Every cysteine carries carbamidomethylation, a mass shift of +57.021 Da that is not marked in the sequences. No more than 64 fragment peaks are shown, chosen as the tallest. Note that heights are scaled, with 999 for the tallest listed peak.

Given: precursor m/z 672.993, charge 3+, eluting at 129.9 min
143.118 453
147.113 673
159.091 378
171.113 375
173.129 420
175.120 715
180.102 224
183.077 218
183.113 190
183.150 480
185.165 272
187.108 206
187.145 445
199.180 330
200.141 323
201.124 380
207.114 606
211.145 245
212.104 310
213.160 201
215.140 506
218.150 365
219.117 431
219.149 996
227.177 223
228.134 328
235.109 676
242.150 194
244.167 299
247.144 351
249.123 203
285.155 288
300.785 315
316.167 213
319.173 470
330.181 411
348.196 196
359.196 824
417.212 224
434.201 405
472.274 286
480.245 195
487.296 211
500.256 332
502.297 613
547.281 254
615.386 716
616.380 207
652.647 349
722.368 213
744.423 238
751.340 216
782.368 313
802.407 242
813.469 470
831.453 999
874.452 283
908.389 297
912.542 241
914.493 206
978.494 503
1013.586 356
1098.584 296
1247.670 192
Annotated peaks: 147.113 (y1), 200.141 (y2-H2O), 201.124 (y2-NH3), 207.114 (a2), 218.150 (y2), 235.109 (b2), 285.155 (int. LGN), 330.181 (b3-H2O), 348.196 (b3), 417.212 (b4-H2O), 502.297 (y5), 615.386 (y6), 744.423 (y7), 831.453 (y8), 908.389 (b8-H2O), 914.493 (y9-CH4SO), 978.494 (y9)
Peptide matches:
1. FSLSCTETLM[+15.9949]SELGNIAK - 0.99
PTMs: oxidation on M10 | Elemental formula: C85H141N21O31S2 | Cleavages seen: 9 of 17 | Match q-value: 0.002 | Protein: Guanine deaminase (Gda, Q9WTT6) | Protein positions: 214-231 | Organism: Rattus norvegicus
Probable second peptide in the scan: VSFTVEVLLPDK, charge 2, m/z 673.88; its peaks: 187.108 (b2), 359.196 (y3), 472.274 (y4), 813.469 (y7), 912.542 (y8), 1013.586 (y9)

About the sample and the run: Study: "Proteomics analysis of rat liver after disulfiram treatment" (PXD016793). Organism: Rattus norvegicus. Experimental condition: strain: Sprague-Dawley; material: liver; treatment: disulfiram; dose: 100 mg/kg body weight; medium: standard diet; time: 12 weeks. The digestion used trypsin. The spectra come from Q Exactive, and fragmentation was by HCD.